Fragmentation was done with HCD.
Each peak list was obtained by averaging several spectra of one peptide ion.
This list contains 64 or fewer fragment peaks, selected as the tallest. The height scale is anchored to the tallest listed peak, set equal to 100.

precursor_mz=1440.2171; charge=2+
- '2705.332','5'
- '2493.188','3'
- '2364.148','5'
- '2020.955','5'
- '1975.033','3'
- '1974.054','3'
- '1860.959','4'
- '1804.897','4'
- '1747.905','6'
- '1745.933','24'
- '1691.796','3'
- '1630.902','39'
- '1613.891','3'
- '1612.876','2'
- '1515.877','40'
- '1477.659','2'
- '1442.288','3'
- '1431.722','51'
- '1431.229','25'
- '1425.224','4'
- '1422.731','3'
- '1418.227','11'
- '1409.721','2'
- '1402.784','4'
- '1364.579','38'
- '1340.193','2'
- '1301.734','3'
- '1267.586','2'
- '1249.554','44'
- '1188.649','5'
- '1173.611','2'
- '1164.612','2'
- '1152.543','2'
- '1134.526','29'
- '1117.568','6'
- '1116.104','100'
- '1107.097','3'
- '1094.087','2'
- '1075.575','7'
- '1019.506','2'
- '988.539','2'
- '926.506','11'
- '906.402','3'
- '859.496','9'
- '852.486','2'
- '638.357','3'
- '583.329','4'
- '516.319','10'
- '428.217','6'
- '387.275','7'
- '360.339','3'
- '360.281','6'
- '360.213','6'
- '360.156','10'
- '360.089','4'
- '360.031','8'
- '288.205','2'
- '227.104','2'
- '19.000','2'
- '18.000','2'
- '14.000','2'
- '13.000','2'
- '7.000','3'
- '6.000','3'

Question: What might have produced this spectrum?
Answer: SNQFGDTRIDDDLTLLSETLEEVLR (confidence 99%)

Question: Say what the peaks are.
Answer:
* 288.21 = y2
* 387.28 = y3
* 516.32 = y4
* 859.50 = y7
* 906.40 = b8
* 988.54 = y8
* 1019.51 = b9
* 1075.58 = y9
* 1107.10 = y19-H2O^2
* 1116.10 = y19^2
* 1134.53 = b10
* 1164.61 = y20-H2O^2
* 1173.61 = y20^2
* 1188.65 = y10
* 1249.55 = b11
* 1301.73 = y11
* 1364.58 = b12
* 1402.78 = y12
* 1431.23 = precursor-H2O^2
* 1431.72 = precursor-NH3^2
* 1477.66 = b13
* 1515.88 = y13
* 1612.88 = y14-H2O
* 1613.89 = y14-NH3
* 1630.90 = y14
* 1691.80 = b15
* 1745.93 = y15
* 1804.90 = b16
* 1860.96 = y16
* 1974.05 = y17
* 1975.03 = y17 iso1
* 2020.96 = b18
* 2364.15 = b21
* 2493.19 = b22
* 2705.33 = b24